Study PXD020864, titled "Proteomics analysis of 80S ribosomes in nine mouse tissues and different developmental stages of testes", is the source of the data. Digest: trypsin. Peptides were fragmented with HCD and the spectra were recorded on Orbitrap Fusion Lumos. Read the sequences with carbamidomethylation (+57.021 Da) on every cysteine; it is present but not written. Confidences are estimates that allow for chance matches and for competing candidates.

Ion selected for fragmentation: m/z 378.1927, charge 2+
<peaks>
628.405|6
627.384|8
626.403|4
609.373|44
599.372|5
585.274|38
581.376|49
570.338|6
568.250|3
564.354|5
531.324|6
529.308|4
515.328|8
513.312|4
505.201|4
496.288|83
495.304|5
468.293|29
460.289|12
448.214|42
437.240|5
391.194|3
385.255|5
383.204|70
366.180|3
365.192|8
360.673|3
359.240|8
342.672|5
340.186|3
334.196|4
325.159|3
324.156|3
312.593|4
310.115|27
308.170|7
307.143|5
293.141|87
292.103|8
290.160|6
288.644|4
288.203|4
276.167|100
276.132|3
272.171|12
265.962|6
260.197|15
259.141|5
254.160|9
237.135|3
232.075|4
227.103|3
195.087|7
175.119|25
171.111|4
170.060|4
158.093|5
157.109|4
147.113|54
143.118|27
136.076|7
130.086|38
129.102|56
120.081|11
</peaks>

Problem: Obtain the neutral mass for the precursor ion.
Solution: 754.371 Da, where the mass equals 2 times (m/z − 1.00728).

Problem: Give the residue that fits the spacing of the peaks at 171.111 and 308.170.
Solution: Peak-to-peak difference 137.059; matches histidine (H), residue mass 137.059.

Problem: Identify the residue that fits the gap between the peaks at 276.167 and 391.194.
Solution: The separation is 115.027, consistent with aspartate (D) at residue mass 115.027.

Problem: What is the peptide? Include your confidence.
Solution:
1) AVHGDTR - 0.99

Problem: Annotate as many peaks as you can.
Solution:
143.118,a2
157.109,y1-H2O
158.093,y1-NH3
171.111,b2
175.119,y1
259.141,y2-NH3
276.167,y2
290.160,b3-H2O
293.141,y5²⁺
308.170,b3
310.115,internal HGD
342.672,y6²⁺
365.192,b4
391.194,y3
448.214,y4
568.250,y5-NH3
585.274,y5